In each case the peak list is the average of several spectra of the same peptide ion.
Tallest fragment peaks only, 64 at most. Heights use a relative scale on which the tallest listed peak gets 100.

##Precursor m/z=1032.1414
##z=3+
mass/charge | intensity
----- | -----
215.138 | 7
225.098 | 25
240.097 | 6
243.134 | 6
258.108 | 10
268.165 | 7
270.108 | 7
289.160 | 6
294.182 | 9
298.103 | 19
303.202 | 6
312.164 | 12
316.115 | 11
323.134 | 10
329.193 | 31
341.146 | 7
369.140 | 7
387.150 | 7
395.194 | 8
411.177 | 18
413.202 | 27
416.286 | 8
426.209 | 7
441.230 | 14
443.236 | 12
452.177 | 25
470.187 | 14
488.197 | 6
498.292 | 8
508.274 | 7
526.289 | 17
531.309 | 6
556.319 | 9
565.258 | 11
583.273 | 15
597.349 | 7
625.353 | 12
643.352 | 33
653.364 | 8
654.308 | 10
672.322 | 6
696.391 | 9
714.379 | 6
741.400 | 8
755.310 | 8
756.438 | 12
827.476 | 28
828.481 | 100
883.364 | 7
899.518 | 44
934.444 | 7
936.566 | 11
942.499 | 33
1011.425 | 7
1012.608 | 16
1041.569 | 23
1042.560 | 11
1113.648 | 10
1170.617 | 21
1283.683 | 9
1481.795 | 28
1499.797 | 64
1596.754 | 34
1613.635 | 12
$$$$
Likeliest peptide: SHWSEQQQNNDN(deam)GSPTLEVDALSLNPGR 0.75; else SHWSEQQQNN(deam)DNGSPTLEVDALSLNPGR 0.10; else SHWSEQQQN(deam)NDNGSPTLEVDALSLNPGR 0.10
The fragments leave the site open.
What each peak is, assuming the first: y9 942.499, y6 643.352, y3 329.193, y14 1481.795, y8 827.476, b2 225.098, y10 1041.569, y11 1170.617, b3 411.177, internal PTLE 441.230, y4 443.236, b14 1613.635, y7 756.438, y3-NH3 312.164, y10 isotope 1042.560, y12 1283.683, y5 556.319, b6 755.310, y14++ 741.400, b8 1011.425, b7 883.364, y4-NH3 426.209

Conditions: The biological material was derived from Escherichia coli. Fragmented using HCD.